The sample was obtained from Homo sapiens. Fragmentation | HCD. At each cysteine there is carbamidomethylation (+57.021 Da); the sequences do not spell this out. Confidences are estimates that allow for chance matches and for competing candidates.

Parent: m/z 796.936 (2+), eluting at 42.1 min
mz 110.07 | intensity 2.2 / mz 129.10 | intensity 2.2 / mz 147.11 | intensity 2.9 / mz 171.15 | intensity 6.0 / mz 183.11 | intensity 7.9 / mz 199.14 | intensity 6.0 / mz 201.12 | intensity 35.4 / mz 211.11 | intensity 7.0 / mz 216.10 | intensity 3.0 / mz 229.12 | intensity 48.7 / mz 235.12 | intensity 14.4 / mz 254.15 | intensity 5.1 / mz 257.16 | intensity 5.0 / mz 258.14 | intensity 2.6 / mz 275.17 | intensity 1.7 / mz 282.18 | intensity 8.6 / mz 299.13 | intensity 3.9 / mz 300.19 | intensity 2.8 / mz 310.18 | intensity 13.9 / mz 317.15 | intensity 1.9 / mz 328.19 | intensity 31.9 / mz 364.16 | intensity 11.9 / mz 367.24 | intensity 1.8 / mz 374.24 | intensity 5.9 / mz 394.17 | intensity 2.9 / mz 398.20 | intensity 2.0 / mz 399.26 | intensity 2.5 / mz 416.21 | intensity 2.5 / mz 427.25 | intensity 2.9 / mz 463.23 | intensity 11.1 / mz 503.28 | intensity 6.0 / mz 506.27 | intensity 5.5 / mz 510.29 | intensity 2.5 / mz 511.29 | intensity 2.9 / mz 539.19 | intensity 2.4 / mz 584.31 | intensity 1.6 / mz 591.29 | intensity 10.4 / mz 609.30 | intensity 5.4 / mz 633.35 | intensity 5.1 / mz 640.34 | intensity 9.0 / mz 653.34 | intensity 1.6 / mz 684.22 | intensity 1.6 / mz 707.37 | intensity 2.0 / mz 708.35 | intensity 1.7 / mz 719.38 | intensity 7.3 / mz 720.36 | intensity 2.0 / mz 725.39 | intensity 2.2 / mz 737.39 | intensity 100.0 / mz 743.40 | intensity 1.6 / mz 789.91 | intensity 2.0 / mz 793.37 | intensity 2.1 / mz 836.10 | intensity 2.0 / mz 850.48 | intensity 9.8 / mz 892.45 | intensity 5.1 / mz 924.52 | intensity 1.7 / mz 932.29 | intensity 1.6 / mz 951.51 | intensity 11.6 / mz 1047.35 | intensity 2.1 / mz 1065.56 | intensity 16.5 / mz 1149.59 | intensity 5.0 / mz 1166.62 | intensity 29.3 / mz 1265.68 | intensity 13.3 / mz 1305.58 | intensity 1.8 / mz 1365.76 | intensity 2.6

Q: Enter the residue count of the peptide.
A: It contains 14 residues.

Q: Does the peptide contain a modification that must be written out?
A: No.

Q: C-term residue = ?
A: K, that is, lysine.

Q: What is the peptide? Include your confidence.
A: EVVVTNTIPHEVQK
Probability correct: 99%

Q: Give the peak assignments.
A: 147.11 -> y1+, 275.17 -> y2+, 374.24 -> y3+, 503.28 -> y4+, 640.34 -> y5+, 737.39 -> y6+, 850.48 -> y7+, 1065.56 -> y9+, 1166.62 -> y10+, 1265.68 -> y11+, 633.35 -> y11++, 229.12 -> b2+, 328.19 -> b3+, 427.25 -> b4+, 129.10 -> y1-H2O+, 257.16 -> y2-H2O+, 258.14 -> y2-NH3+, 719.38 -> y6-H2O+, 720.36 -> y6-NH3+, 1149.59 -> y10-NH3+, 211.11 -> b2-H2O+, 310.18 -> b3-H2O+, 510.29 -> b5-H2O+, 725.39 -> b7-H2O+, 201.12 -> a2+, 300.19 -> a3+, 399.26 -> a4+, 171.15 -> VV-CO internal, 199.14 -> VV internal, 216.10 -> TN internal, 235.12 -> PH internal, 299.13 -> TNT-H2O internal, 317.15 -> TNT internal, 364.16 -> PHE internal, 416.21 -> VTNT internal, 463.23 -> PHEV internal, 591.29 -> PHEVQ internal, 110.07 -> Imm-H